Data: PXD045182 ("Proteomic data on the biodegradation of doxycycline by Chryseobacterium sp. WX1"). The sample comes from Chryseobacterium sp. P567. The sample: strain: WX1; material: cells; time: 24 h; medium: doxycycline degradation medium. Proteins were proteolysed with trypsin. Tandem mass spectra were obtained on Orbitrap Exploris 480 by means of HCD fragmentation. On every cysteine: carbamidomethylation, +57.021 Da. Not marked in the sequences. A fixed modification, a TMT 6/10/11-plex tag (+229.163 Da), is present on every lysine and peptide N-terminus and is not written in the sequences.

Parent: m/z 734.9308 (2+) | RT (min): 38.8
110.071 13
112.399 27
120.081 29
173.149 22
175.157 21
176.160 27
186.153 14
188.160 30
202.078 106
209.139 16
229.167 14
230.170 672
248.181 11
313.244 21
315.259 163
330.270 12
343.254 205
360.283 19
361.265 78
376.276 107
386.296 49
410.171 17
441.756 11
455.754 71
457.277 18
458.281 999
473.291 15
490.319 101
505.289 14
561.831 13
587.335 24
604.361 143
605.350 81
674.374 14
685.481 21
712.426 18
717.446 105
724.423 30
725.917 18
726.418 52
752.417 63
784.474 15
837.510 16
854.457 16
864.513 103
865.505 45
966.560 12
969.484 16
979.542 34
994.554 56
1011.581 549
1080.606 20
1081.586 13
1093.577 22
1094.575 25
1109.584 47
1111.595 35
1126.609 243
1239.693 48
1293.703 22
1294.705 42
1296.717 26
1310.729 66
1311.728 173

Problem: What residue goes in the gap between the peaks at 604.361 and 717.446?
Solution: Measured gap 113.085 versus residue mass 113.084: a match to leucine or isoleucine (L/I).

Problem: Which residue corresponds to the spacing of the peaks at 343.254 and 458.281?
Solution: Observed difference: 115.027. Matching residue: aspartate (D). Residue mass: 115.027.

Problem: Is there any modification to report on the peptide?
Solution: None.

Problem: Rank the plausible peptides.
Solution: IDFFLNNK (0.99)

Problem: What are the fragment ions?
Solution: {"F immonium": 120.081, "cleaved tag": 230.170, "a1": 315.259, "b1": 343.254, "y1": 376.276, "internal DFF": 410.171, "b2": 458.281, "y2-NH3": 473.291, "y2": 490.319, "b3-H2O": 587.335, "y3": 604.361, "b3": 605.350, "y4": 717.446, "a4": 724.423, "precursor-NH3^2+": 726.418, "b4": 752.417, "a5": 837.510, "y5": 864.513, "b5": 865.505, "b6": 979.542, "y6-NH3": 994.554, "y6": 1011.581, "y7-NH3": 1109.584, "y7": 1126.609}